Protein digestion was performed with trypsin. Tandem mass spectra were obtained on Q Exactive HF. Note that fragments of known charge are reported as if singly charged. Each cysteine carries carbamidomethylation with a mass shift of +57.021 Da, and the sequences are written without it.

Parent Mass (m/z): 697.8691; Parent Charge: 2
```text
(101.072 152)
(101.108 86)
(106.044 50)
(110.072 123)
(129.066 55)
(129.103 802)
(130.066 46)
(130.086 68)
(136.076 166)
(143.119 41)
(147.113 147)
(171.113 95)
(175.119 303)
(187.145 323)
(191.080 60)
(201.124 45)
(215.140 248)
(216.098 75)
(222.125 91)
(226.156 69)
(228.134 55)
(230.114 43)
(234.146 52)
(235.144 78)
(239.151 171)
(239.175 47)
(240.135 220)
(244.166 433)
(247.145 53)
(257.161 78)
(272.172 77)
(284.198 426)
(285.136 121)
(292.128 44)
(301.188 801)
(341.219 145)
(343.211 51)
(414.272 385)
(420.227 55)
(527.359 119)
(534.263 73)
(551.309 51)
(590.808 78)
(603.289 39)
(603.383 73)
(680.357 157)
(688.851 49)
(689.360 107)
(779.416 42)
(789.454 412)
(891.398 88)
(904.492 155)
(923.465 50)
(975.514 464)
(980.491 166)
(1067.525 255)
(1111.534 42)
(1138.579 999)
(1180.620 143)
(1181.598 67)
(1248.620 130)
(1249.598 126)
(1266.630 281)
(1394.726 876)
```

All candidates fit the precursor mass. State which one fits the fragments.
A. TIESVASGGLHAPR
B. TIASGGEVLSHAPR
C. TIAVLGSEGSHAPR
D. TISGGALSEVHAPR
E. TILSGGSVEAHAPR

Final answer: E, TILSGGSVEAHAPR. The counts of b and y ions that match are 6 for A, 6 for B, 6 for C, 6 for D and 13 for E.

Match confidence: strong
Ions assigned:
| m/z | ion |
|---|---|
| 175.119 | y1 |
| 272.172 | y2 |
| 343.211 | y3 |
| 551.309 | y5 |
| 680.357 | y6 |
| 779.416 | y7 |
| 923.465 | y9 |
| 980.491 | y10 |
| 1067.525 | y11 |
| 534.263 | y11(2+) |
| 1180.620 | y12 |
| 590.808 | y12(2+) |
| 215.140 | b2 |
| 187.145 | a2 |
| 689.360 | precursor-NH3(2+) |
| 110.072 | imm(H) |
Probably mixed in: KQYADGELTITR, 2+, precursor 697.87. Ions: b2 257.161, b3 420.227, y5 603.383, y7 789.454, y9 975.514, y10 1138.579, y11 1266.630